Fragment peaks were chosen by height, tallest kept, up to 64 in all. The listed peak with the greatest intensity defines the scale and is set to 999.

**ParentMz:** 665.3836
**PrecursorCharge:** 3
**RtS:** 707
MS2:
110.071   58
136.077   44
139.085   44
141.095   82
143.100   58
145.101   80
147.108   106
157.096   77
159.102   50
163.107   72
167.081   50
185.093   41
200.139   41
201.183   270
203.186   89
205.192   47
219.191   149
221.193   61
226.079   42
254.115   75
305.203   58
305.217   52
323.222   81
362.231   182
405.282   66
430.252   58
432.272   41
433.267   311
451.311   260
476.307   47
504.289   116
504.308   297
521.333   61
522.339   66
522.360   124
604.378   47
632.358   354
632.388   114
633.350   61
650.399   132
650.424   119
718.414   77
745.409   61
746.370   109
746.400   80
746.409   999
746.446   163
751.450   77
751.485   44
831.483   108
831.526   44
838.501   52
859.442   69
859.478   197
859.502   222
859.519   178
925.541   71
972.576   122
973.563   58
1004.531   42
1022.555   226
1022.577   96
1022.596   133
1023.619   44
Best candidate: [iTRAQ8plex]-GAAQNIIPSSTGAAK[iTRAQ8plex] (high, 99%)
PTMs: an iTRAQ 8-plex tag on the N-terminus and an iTRAQ 8-plex tag on K15; Monoisotopic mass: 1993.1418 Da; Precursor error: -6.4 ppm; Explained intensity: 49%; Bonds covered: 13 of 14; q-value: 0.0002; Measured neutral mass: 1993.129 Da
What each peak is: {"746.409": "b5", "632.358": "b4", "433.267": "b2", "504.308": "b3", "451.311": "y1", "859.502": "b6", "362.231": "b1", "522.360": "y2", "972.576": "b7", "650.424": "y4", "1022.577": "y8", "718.414": "a5", "157.096": "int(PS-CO)", "751.450": "y5", "925.541": "y7", "405.282": "a2", "838.501": "y6", "167.081": "int(PS-H2O)", "476.307": "a3", "185.093": "int(PS)"}

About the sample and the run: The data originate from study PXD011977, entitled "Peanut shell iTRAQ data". Taxonomy: Arachis hypogaea. Experimental condition: run type: fraction series; material: shell; extract: high-pH reversed-phase peptide fraction; itraq channels: mixed treatment conditions. The peptides result from digestion with trypsin. Analysis was carried out on TripleTOF 5600.